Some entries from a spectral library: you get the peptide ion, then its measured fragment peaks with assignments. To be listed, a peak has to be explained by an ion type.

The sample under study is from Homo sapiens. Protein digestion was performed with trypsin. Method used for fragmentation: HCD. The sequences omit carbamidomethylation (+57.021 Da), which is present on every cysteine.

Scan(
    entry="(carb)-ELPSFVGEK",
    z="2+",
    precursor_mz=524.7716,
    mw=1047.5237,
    productMz=np.array([102.055, 120.081, 129.102, 130.087, 145.061, 147.113, 157.097, 167.082, 173.056, 183.149, 185.093, 211.144, 247.144, 258.144, 276.156, 286.140, 314.149, 332.161, 333.177, 373.199, 382.203, 431.229, 432.244, 438.745, 488.248, 579.314, 589.298, 599.283, 617.293, 648.331, 666.345, 745.389, 763.398, 876.484]),
    abundance=np.array([25, 4, 7, 4, 33, 8, 5, 2, 100, 1, 6, 2, 1, 3, 2, 6, 6, 9, 15, 1, 41, 7, 12, 1, 2, 11, 2, 2, 5, 2, 22, 4, 81, 10]),
    ion=["immonium E", "immonium F", "y(1)-H2O", "y(1)-NH3", "a(1)", "y(1)", "int(VG)", "int(PS-H2O)", "b(1)", "int(LP-CO)", "int(PS)", "int(LP)", "int(FV)", "a(2)", "y(2)", "b(2)", "int(PSF-H2O)", "int(PSF)", "y(3)", "y(7)-H2O 2+", "y(7) 2+", "int(PSFV)", "y(4)", "y(8) 2+", "int(PSFVG)", "y(5)", "a(5)", "b(5)-H2O", "b(5)", "y(6)-H2O", "y(6)", "y(7)-H2O", "y(7)", "y(8)"]
)
How sure: confident

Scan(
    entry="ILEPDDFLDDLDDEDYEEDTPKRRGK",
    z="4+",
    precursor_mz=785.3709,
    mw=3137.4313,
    productMz=np.array([120.082, 129.103, 136.077, 147.114, 199.181, 201.125, 227.176, 229.120, 231.063, 328.115, 344.148, 356.220, 421.772, 475.183, 479.285, 543.805, 588.267, 608.327, 683.325, 689.861, 703.292, 738.860, 747.374, 747.872, 802.897, 803.389, 811.895, 830.397, 860.903, 869.409, 917.917, 918.417, 926.922, 983.467, 1040.979, 1089.496, 1098.489, 1155.039, 1155.534, 1173.542]),
    abundance=np.array([19, 4, 9, 4, 39, 10, 31, 10, 10, 16, 11, 11, 21, 4, 5, 4, 5, 5, 19, 42, 11, 4, 22, 35, 5, 15, 39, 34, 5, 53, 10, 15, 100, 24, 31, 5, 57, 13, 27, 14]),
    ion=["immonium F", "y(1)-H2O", "immonium Y", "y(1)", "a(2)", "int(LD-CO)", "b(2)", "int(LD)", "int(DD)", "int(PDD)", "int(LDD)", "b(3)", "y(7) 2+", "int(PDDF)", "y(8) 2+", "y(9) 2+", "int(PDDFL)", "y(10) 2+", "b(6)", "y(11) 2+", "int(PDDFLD)", "y(12)-NH3 2+", "y(12) 2+", "y(12) 2+ isotope", "y(13)-H2O 2+", "y(13)-NH3 2+", "y(13) 2+", "b(7)", "y(14)-NH3 2+", "y(14) 2+", "y(15)-H2O 2+", "y(15)-NH3 2+", "y(15) 2+", "y(16) 2+", "y(17) 2+", "y(18)-H2O 2+", "y(18) 2+", "y(19) 2+", "b(10)-H2O", "b(10)"]
)
How sure: confident

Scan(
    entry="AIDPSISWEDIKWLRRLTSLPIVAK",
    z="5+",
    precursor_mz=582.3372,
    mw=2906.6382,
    productMz=np.array([129.103, 130.087, 147.113, 157.098, 157.134, 159.092, 167.082, 185.093, 185.129, 200.140, 201.124, 213.088, 218.151, 229.119, 246.124, 274.119, 282.109, 300.119, 300.156, 317.219, 385.210, 598.724, 637.064, 680.080, 680.413, 742.104, 742.440, 771.117, 808.813, 837.823, 870.173, 897.576, 1104.141, 1147.659, 1156.169]),
    abundance=np.array([22, 13, 23, 7, 100, 11, 7, 36, 27, 7, 9, 15, 27, 6, 6, 4, 38, 24, 12, 8, 5, 13, 9, 12, 19, 16, 25, 61, 20, 33, 4, 7, 4, 11, 5]),
    ion=["y(1)-H2O", "y(1)-NH3", "y(1)", "int(PS-CO)", "a(2)", "immonium W", "int(PS-H2O)", "int(PS)", "b(2)", "y(2)-H2O", "y(2)-NH3", "int(DP)", "y(2)", "int(ID)", "int(SW-CO)", "int(SW)", "int(DPS-H2O)", "int(DPS)", "b(3)", "y(3)", "int(PSIS)", "y(15) 3+", "y(16) 3+", "y(17) 3+", "y(17) 3+ isotope", "y(18) 3+", "y(18) 3+ isotope", "y(19) 3+", "y(20) 3+", "y(21) 3+", "y(22) 3+", "y(15) 2+", "y(18)-NH3 2+", "y(19)-NH3 2+", "y(19) 2+"]
)
How sure: confident

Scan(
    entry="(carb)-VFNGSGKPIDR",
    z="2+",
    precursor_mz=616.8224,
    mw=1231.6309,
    productMz=np.array([112.088, 115.087, 120.081, 143.082, 158.093, 175.120, 186.125, 262.119, 273.123, 290.149, 319.141, 415.233, 472.255, 483.259, 500.285, 537.274, 545.788, 685.401, 772.437, 829.456, 926.478, 943.498, 1073.544, 1090.561]),
    abundance=np.array([6, 49, 97, 42, 9, 100, 13, 15, 9, 19, 6, 15, 21, 6, 73, 9, 26, 23, 17, 41, 12, 39, 7, 14]),
    ion=["immonium R-NH3", "a(1)", "immonium F", "b(1)", "y(1)-NH3", "y(1)", "int(GK)", "int(FN)", "y(2)-NH3", "b(2)", "int(FNG)", "y(8) 2+", "b(9) 2+", "y(4)-NH3", "y(4)", "y(10)-NH3 2+", "y(10) 2+", "y(6)", "y(7)", "y(8)", "b(9)-NH3", "b(9)", "y(10)-NH3", "y(10)"]
)
How sure: confident

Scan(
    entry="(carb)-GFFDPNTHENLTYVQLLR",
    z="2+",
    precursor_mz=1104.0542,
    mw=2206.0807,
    productMz=np.array([101.071, 110.072, 120.081, 136.075, 175.119, 212.103, 228.134, 248.103, 263.102, 288.203, 295.140, 313.151, 341.220, 401.287, 410.171, 450.210, 529.346, 579.251, 628.418, 693.386, 743.902, 791.480, 840.450, 840.942, 849.452, 892.528, 898.453, 906.965, 980.496, 1005.613, 1054.035, 1088.458, 1095.044, 1095.536, 1119.655, 1248.694, 1385.754, 1486.809, 1697.905]),
    abundance=np.array([3, 5, 30, 5, 17, 7, 3, 10, 3, 6, 3, 11, 2, 6, 6, 3, 12, 5, 10, 9, 7, 13, 10, 21, 100, 18, 3, 9, 5, 7, 5, 3, 3, 42, 19, 23, 17, 6, 8]),
    ion=["immonium Q", "immonium H", "immonium F", "immonium Y", "y(1)", "int(PN)", "int(NL)", "b(2)", "int(FD)", "y(2)", "int(PNT-H2O)", "int(PNT)", "int(VQL)", "y(3)", "int(FFD)", "int(PNTH)", "y(4)", "int(PNTHE)", "y(5)", "y(11) 2+", "y(12) 2+", "y(6)", "y(14)-H2O 2+", "y(14)-NH3 2+", "y(14) 2+", "y(7)", "y(15)-NH3 2+", "y(15) 2+", "y(16) 2+", "y(8)", "y(17) 2+", "b(9)", "precursor-H2O 2+", "precursor-NH3 2+", "y(9)", "y(10)", "y(11)", "y(12)", "y(14)"]
)
How sure: confident